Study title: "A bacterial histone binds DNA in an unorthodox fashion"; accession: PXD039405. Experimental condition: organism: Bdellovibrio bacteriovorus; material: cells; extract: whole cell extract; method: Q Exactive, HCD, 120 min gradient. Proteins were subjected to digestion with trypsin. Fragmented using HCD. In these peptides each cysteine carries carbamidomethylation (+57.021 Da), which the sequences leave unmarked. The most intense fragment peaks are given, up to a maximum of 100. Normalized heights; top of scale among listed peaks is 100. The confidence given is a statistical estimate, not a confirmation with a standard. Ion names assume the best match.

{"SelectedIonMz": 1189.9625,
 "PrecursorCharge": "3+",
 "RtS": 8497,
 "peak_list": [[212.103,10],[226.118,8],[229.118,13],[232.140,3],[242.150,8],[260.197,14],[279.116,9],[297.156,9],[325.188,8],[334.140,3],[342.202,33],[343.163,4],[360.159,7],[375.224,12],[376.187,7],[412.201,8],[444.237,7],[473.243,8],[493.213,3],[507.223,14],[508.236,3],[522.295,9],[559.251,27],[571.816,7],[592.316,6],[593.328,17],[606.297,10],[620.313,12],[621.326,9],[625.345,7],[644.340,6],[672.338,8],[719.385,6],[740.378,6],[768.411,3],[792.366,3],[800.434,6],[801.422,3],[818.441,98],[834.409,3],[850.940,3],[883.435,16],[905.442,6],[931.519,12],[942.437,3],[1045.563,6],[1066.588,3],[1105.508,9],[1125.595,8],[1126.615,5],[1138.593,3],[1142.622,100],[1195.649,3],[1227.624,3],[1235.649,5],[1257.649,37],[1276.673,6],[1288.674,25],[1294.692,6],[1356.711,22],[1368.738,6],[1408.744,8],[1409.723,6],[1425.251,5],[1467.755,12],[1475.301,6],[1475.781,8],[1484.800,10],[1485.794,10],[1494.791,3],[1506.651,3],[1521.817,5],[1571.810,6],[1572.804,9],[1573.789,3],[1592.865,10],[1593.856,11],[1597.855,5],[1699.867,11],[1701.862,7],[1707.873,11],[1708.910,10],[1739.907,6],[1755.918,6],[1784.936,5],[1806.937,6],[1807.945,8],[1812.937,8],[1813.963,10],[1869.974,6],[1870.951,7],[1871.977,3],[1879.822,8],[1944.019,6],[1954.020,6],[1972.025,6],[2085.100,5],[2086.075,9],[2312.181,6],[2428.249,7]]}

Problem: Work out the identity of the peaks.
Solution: {"y2 +LK": 260.197, "y3 +D": 375.224, "y4 +F": 522.295, "y5 +A": 593.328, "y7 +PQ": 818.441, "y8 +L": 931.519, "y9 +N": 1045.563, "y10 +P": 1142.622, "y10++": 571.816, "y11 +D": 1257.649, "y12 +V": 1356.711, "y14 +LQ": 1597.855, "y16 +GT": 1755.918, "y25++": 1425.251, "b2 +LD": 229.118, "b3 +I": 342.202, "b4 +M": 473.243, "b5 +F": 620.313, "b6 +V": 719.385, "b7 +D": 834.409, "b8 +A": 905.442, "b11 +LNR": 1288.674, "b13 +PW": 1571.810, "b14 +Q": 1699.867, "b15 +L": 1812.937, "b16 +G": 1869.974, "y7-H2O": 800.434, "y7-NH3": 801.422, "y10-NH3": 1125.595, "y13-NH3": 1467.755, "a5": 592.316, "internal PN": 212.103, "internal PQ": 226.118, "internal QL": 242.150, "internal MF": 279.116, "internal PQA": 297.156, "internal PNL": 325.188, "internal AFD": 334.140, "internal QVD": 343.163, "internal DIM": 360.159, "internal FDL": 376.187, "internal PWQ": 412.201, "internal MFVD": 493.213, "internal PQAFD": 559.251, "internal PQAFDL": 672.338, "b13 13C": 1572.804}

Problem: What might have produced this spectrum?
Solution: LDIMFVDALNRPWQLGTLQVDPNLPQAFDLK (very strong, 99%)

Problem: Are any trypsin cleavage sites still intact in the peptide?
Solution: Zero.